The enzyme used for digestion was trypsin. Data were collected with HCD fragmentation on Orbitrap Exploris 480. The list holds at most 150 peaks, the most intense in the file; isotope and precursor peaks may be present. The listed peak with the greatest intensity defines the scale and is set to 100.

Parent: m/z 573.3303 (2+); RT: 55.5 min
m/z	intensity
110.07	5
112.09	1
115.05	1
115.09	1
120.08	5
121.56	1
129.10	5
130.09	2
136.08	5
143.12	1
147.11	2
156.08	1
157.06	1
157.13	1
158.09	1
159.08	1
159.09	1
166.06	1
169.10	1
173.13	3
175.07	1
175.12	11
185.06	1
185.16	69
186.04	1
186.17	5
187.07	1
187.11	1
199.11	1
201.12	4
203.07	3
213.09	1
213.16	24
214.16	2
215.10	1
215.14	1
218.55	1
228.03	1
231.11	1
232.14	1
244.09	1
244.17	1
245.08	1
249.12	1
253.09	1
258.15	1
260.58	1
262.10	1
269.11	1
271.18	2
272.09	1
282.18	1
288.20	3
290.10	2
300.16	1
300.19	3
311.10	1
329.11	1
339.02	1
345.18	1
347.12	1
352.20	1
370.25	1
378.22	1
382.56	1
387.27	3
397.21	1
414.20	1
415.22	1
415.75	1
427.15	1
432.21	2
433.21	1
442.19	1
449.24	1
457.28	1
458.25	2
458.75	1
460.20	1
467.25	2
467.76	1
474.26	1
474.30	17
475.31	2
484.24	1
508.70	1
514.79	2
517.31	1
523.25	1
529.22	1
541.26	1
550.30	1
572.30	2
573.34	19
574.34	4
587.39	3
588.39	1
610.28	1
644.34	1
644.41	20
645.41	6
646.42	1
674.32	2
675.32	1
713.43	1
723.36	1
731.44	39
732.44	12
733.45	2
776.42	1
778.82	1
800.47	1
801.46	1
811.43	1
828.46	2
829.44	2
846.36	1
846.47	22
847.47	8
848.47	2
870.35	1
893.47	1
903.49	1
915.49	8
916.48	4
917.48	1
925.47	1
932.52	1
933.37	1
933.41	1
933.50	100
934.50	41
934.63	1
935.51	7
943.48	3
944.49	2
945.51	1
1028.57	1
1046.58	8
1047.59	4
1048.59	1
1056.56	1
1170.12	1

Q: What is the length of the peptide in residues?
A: A total of 11 residues.

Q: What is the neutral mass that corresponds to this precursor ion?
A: The neutral mass is 1144.646 Da, from (m/z − 1.00728) × 2.

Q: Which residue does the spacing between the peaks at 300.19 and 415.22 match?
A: The gap is 115.03, which matches asparagine (N) with deamidation, residue mass 115.03.

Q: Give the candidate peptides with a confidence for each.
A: {"VLSN[Deamidated]SGISVIR": "99%"}

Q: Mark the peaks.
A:
- 112.09: Imm-R-NH3
- 158.09: y1-NH3+
- 169.10: internal SV-H2O
- 173.13: internal LS-CO
- 175.07: internal SN[Deamidated]-CO
- 175.12: y1+
- 185.06: internal SN[Deamidated]-H2O
- 185.16: a2+
- 186.17: a2+ isotope
- 187.11: internal SV
- 201.12: internal LS
- 203.07: internal SN[Deamidated]
- 213.16: b2+
- 214.16: b2+ isotope
- 258.15: internal SGI
- 271.18: y2-NH3+
- 272.09: internal SN[Deamidated]S-H2O
- 282.18: b3-H2O+
- 288.20: y2+
- 290.10: internal SN[Deamidated]S
- 300.19: b3+
- 345.18: internal SGIS
- 347.12: internal SN[Deamidated]SG
- 370.25: y3-NH3+
- 387.27: y3+
- 397.21: b4-H2O+
- 415.22: b4+
- 457.28: y4-NH3+
- 458.25: y9-H2O++
- 458.75: y9-H2O++ isotope
- 467.25: y9++
- 467.76: y9++ isotope
- 474.30: y4+
- 475.31: y4+ isotope
- 484.24: b5-H2O+
- 514.79: y10-H2O++
- 541.26: b6-H2O+
- 587.39: y5+
- 588.39: y5+ isotope
- 644.41: y6+
- 645.41: y6+ isotope
- 646.42: y6+ 2nd isotope
- 713.43: y7-H2O+
- 731.44: y7+
- 732.44: y7+ isotope
- 733.45: y7+ 2nd isotope
- 828.46: y8-H2O+
- 829.44: y8-NH3+
- 846.47: y8+
- 847.47: y8+ isotope
- 848.47: y8+ 2nd isotope
- 915.49: y9-H2O+
- 933.50: y9+
- 934.50: y9+ isotope
- 935.51: y9+ 2nd isotope
- 1028.57: y10-H2O+
- 1046.58: y10+
- 1047.59: y10+ isotope
- 1048.59: y10+ 2nd isotope

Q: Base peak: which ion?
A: The ion observed at m/z 933.50 is y9+. It represents the last 9 residues (SNSGISVIR), charge 1+.

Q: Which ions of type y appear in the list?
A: y1, y2, y3, y4, y5, y6, y7, y8, y9 and y10.

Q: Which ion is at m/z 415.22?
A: m/z 415.22 is labelled b4+, which refers to the first 4 residues (VLSN), charge 1+.